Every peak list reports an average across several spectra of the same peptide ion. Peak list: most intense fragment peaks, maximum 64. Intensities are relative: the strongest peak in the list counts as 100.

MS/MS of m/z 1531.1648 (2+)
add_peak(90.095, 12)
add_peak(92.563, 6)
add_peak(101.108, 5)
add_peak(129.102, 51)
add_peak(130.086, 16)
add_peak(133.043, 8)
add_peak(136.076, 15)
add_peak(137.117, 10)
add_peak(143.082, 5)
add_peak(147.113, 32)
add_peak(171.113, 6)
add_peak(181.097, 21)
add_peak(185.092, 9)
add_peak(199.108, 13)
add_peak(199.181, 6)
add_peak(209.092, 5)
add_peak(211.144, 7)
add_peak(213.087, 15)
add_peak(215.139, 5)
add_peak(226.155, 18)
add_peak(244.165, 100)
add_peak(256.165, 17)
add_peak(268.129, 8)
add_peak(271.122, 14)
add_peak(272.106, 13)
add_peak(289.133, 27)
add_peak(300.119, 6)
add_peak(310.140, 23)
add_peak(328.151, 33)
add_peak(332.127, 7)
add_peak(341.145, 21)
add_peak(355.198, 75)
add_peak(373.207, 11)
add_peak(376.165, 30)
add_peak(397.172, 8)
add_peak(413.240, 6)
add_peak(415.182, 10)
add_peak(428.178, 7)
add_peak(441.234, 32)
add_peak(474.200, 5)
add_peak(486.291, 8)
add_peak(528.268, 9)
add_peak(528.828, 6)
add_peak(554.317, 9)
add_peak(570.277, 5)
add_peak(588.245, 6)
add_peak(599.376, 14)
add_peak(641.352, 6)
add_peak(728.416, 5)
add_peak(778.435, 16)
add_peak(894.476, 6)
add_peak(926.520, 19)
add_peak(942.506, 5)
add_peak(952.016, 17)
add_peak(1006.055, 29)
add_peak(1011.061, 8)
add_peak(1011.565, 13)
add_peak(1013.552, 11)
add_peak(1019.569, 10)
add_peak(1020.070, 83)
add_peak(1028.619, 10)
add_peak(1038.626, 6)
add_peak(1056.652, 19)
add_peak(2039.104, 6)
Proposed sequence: C[Carbamidomethyl]KSPDQYGDNCEVC[Carbamidomethyl]GATYSPTELIEPK, probable, 90%
Modified residues: carbamidomethylation on C1 and carbamidomethylation on C14; Explained intensity: 60%; Bonds covered: 11 of 26; Protein's organism: Escherichia coli
Fragment assignments:
add_peak(90.095, 12) "unknown"
add_peak(92.563, 6) "unknown"
add_peak(101.108, 5) "immonium K"
add_peak(129.102, 51) "y1-H2O"
add_peak(130.086, 16) "y1-NH3"
add_peak(133.043, 8) "a1"
add_peak(136.076, 15) "immonium Y"
add_peak(137.117, 10) "unknown"
add_peak(143.082, 5) "unknown"
add_peak(147.113, 32) "y1"
add_peak(171.113, 6) "unknown"
add_peak(181.097, 21) "unknown"
add_peak(185.092, 9) "unknown"
add_peak(199.108, 13) "unknown"
add_peak(199.181, 6) "unknown"
add_peak(209.092, 5) "unknown"
add_peak(211.144, 7) "unknown"
add_peak(213.087, 15) "unknown"
add_peak(215.139, 5) "unknown"
add_peak(226.155, 18) "y2-H2O"
add_peak(244.165, 100) "y2"
add_peak(256.165, 17) "unknown"
add_peak(268.129, 8) "unknown"
add_peak(271.122, 14) "b2-H2O"
add_peak(272.106, 13) "b2-NH3"
add_peak(289.133, 27) "b2"
add_peak(300.119, 6) "int SPD"
add_peak(310.140, 23) "int PTE-H2O"
add_peak(328.151, 33) "int PTE"
add_peak(332.127, 7) "int CEV"
add_peak(341.145, 21) "int PDQ"
add_peak(355.198, 75) "y3-H2O"
add_peak(373.207, 11) "y3"
add_peak(376.165, 30) "b3"
add_peak(397.172, 8) "unknown"
add_peak(413.240, 6) "unknown"
add_peak(415.182, 10) "int SPTE"
add_peak(428.178, 7) "int SPDQ"
add_peak(441.234, 32) "int PTEL"
add_peak(474.200, 5) "unknown"
add_peak(486.291, 8) "y4"
add_peak(528.268, 9) "unknown"
add_peak(528.828, 6) "unknown"
add_peak(554.317, 9) "int PTELI"
add_peak(570.277, 5) "unknown"
add_peak(588.245, 6) "b5"
add_peak(599.376, 14) "y5"
add_peak(641.352, 6) "unknown"
add_peak(728.416, 5) "y6"
add_peak(778.435, 16) "unknown"
add_peak(894.476, 6) "unknown"
add_peak(926.520, 19) "y8"
add_peak(942.506, 5) "unknown"
add_peak(952.016, 17) "unknown"
add_peak(1006.055, 29) "unknown"
add_peak(1011.061, 8) "unknown"
add_peak(1011.565, 13) "unknown"
add_peak(1013.552, 11) "y9"
add_peak(1019.569, 10) "unknown"
add_peak(1020.070, 83) "unknown"
add_peak(1028.619, 10) "unknown"
add_peak(1038.626, 6) "unknown"
add_peak(1056.652, 19) "unknown"
add_peak(2039.104, 6) "unknown"

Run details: The sample was prepared from Escherichia coli. The experiment used HCD for fragmentation.